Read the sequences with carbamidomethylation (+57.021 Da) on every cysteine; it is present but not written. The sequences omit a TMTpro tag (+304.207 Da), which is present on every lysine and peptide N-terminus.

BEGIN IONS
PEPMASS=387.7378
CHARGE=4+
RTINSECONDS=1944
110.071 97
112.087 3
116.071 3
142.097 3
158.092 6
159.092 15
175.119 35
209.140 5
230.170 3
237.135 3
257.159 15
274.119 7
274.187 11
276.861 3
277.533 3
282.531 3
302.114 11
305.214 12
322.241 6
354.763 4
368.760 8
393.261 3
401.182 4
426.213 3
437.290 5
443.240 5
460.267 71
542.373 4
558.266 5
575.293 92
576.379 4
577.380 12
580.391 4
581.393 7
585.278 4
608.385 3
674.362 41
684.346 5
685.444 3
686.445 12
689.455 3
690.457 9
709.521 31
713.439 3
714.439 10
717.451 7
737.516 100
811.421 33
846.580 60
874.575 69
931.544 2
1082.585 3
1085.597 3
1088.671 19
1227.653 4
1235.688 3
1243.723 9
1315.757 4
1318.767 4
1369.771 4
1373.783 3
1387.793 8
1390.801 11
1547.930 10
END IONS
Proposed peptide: KHVDWVR (99%)
Modified residues: only the fixed ones
Calculated monoisotopic mass: 1546.9229 Da
Error: -0.5 ppm
Intensity explained: 79%
Bond coverage: 6 of 6
Stretches of unproven order: none
Fragment matches: {"175.119": "y1", "274.187": "y2", "460.267": "y3", "575.293": "y4", "674.362": "y5", "811.421": "y6", "737.516": "b1", "874.575": "b2", "1088.671": "b4", "158.092": "y1-NH3", "257.159": "y2-NH3", "443.240": "y3-NH3", "558.266": "y4-NH3", "709.521": "a1", "846.580": "a2", "1547.930": "precursor", "209.140": "int. HV-CO", "237.135": "int. HV", "274.119": "int. DW-CO", "302.114": "int. DW", "401.182": "int. VDW", "110.071": "Imm-H", "112.087": "Imm-R-NH3", "159.092": "Imm-W", "305.214": "intact tag"}

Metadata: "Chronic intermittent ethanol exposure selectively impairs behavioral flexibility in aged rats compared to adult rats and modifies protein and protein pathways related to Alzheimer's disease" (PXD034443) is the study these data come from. The biological material was derived from Rattus norvegicus. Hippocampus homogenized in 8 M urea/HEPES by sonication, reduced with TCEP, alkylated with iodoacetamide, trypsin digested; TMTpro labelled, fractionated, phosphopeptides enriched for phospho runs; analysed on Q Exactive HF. Experimental condition: material: hippocampus; time: aged (70 weeks old at start); tmt mix: ethanol gavage and water gavage rats; fraction: 13. The digest was prepared with trypsin. What were the spectra measured on? Q Exactive HF.